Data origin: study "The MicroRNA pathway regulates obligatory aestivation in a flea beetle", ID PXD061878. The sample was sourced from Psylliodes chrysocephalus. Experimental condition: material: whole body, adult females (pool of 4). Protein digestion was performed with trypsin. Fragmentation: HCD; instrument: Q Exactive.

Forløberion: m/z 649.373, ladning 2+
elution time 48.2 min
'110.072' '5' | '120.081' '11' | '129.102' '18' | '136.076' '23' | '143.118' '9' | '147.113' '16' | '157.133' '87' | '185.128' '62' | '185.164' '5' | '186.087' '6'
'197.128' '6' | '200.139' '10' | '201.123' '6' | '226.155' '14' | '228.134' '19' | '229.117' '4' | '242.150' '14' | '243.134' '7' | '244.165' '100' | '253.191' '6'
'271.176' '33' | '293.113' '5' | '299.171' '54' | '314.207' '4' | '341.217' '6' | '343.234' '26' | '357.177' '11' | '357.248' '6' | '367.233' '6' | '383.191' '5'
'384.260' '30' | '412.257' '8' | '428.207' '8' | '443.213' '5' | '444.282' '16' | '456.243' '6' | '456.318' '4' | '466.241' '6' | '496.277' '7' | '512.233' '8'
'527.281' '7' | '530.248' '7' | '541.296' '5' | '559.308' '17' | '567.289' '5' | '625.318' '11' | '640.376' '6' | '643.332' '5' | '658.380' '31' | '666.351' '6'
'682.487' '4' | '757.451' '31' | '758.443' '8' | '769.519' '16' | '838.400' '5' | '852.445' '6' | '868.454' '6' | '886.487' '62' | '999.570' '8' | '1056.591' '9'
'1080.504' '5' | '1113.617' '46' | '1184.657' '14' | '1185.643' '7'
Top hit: LAGGIEVVDSIPK (99%)
Modifications: none
Chemical formula: C58H100N14O19
Calculated monoisotopic mass: 1296.7289 Da
Matched intensity: 73%
Cleavages seen: 12 of 12
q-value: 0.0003
Protein: Uncharacterized protein (PSYICH_LOCUS9438, A0A9P0GGM8)
Location: 554-566
Observed mass: 1296.731 Da
Fragment ions: 129.102 (y(1)-H2O), 147.113 (y(1)), 157.133 (a(2)), 185.128 (b(2)), 186.087 (int(AGG)), 201.123 (int(SI)), 226.155 (y(2)-H2O), 228.134 (int(GGI)), 229.117 (int(EV)), 242.150 (b(3)), 243.134 (int(IE)), 244.165 (y(2)), 271.176 (a(4)), 299.171 (b(4)), 357.177 (int(GGIE)), 357.248 (y(3)), 384.260 (a(5)), 412.257 (b(5)), 443.213 (int(EVVD)), 444.282 (y(4)), 541.296 (b(6)), 559.308 (y(5)), 658.380 (y(6)), 757.451 (y(7)), 886.487 (y(8)), 999.570 (y(9)), 1056.591 (y(10)), 1113.617 (y(11)), 1184.657 (y(12))
Another precursor seems to contribute: HTQVTVGDQNVSIIIPVK/3 at m/z 650.03, with 343.234 (y(3)), 456.318 (y(4)), 466.241 (b(4)), 567.289 (b(5)), 682.487 (y(6)), 769.519 (y(7)), 838.400 (b(8)), 1080.504 (b(10))